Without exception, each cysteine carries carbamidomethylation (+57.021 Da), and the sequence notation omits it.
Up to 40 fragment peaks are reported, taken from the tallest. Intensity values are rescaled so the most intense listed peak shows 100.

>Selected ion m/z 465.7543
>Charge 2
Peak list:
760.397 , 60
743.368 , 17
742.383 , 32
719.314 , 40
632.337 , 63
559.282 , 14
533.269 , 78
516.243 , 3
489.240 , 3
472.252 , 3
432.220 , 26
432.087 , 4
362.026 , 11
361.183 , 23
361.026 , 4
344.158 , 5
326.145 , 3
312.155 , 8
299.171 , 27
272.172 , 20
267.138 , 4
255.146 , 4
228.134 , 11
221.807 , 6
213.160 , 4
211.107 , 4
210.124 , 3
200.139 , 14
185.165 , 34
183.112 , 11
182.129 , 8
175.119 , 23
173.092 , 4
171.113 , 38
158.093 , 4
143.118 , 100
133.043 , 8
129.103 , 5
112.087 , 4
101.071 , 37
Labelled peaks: 175.12 (y1 +R); 361.18 (y3 +GE); 432.22 (y4 +A); 533.27 (y5 +T); 267.14 (y5²⁺); 632.34 (y6 +V); 760.40 (y7 +Q); 171.11 (b2 +AV); 299.17 (b3 +Q); 158.09 (y1-NH3); 344.16 (y3-NH3); 516.24 (y5-NH3); 742.38 (y7-H2O); 743.37 (y7-NH3); 143.12 (a2); 173.09 (TA internal); 200.14 (VQ-CO internal); 228.13 (VQ internal); 101.07 (imm(Q)); 112.09 (imm(R-NH3))
Best hit: AVQVTAGER (99%)
Chemical formula: C38H67N13O14 | Monoisotopic mass: 929.4930 Da | Mass error: +1.1 ppm | Bonds covered: 6 of 8 | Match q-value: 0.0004 | Order taken from the database: A1-V2, G7-E8

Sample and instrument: The sample was digested using trypsin. Recorded on Orbitrap Fusion. Processing: isotope clusters collapsed and converted to charge 1; other peaks left as measured.